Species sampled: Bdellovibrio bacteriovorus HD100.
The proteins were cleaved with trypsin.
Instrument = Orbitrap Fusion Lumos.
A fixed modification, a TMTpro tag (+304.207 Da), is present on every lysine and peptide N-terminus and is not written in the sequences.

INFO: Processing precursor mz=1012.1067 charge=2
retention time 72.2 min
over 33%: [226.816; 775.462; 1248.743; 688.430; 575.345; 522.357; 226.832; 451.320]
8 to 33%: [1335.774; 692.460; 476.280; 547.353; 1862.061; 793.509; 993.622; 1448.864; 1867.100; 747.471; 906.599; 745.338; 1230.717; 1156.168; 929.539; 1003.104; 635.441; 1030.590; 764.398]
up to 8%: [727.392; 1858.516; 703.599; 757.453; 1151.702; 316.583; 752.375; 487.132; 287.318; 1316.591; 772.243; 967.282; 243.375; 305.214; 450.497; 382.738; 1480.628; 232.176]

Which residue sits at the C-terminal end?
That is lysine (K).

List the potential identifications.
GNVLSPGTSLTGIAK [99%]

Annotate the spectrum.
m/z 305.214: intact tag
m/z 451.320: y1
m/z 476.280: b2
m/z 522.357: y2
m/z 547.353: a3
m/z 575.345: b3
m/z 635.441: y3
m/z 688.430: b4
m/z 692.460: y4
m/z 747.471: a5
m/z 757.453: b5-H2O
m/z 775.462: b5
m/z 793.509: y5
m/z 906.599: y6
m/z 929.539: b7
m/z 993.622: y7
m/z 1003.104: precursor-H2O++
m/z 1030.590: b8
m/z 1151.702: y9
m/z 1230.717: b10
m/z 1248.743: y10
m/z 1335.774: y11
m/z 1448.864: y12

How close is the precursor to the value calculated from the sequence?
+0.9 ppm, based on a calculated m/z of 1012.1058.

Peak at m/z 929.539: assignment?
Identity of m/z 929.539: b7 - the first 7 residues (GNVLSPG), charge 1+.